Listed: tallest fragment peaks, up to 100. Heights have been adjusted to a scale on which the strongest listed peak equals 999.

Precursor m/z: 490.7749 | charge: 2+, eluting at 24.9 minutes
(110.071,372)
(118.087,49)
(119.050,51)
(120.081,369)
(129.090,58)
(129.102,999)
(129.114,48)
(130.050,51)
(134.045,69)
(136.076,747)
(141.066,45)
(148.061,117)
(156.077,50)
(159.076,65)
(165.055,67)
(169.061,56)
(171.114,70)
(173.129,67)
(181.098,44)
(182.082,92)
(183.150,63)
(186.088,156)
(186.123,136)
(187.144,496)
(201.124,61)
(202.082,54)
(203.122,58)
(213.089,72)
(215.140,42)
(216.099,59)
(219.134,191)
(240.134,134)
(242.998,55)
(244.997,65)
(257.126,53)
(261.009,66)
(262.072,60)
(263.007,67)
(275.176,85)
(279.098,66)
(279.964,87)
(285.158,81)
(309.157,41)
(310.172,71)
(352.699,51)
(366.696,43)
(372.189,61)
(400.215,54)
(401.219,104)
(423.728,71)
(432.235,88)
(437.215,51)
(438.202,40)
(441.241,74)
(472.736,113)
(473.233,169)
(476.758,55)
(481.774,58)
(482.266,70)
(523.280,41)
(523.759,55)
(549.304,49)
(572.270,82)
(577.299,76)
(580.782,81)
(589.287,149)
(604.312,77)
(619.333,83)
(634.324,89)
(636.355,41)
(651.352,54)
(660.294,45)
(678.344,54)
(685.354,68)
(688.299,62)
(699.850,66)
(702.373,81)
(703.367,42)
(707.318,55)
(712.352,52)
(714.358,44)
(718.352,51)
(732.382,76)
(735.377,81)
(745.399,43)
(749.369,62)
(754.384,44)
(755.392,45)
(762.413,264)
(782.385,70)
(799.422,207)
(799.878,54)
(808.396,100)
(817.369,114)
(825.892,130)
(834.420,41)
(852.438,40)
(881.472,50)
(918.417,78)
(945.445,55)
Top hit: KGDYLGKTV 99%
Elemental formula: C44H73N11O14
Calculated mass: 979.5338 Da
Intensity explained: 20%
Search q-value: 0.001
Protein's organism: Homo sapiens
Precursor neutral mass: 979.535 Da
Order taken from the database: D3-L5
Matched peaks:
m/z 118.087: y1
m/z 136.076: Y immonium
m/z 186.123: b2
m/z 201.124: y2-H2O
m/z 219.134: y2
m/z 423.728: b8-NH3++
m/z 432.235: b8++
m/z 481.774: prec-H2O++
m/z 482.266: prec-NH3++
m/z 549.304: a5
m/z 577.299: b5
m/z 634.324: b6
m/z 745.399: b7-NH3
m/z 762.413: b7
m/z 852.438: y8

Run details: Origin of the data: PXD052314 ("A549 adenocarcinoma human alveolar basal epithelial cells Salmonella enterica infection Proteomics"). Organisms in this study: Escherichia coli and Homo sapiens. Sample details: strain: A549; material: cells. No protease step here; the peptides were measured undigested. How were the spectra acquired? On Orbitrap Exploris 480, using HCD.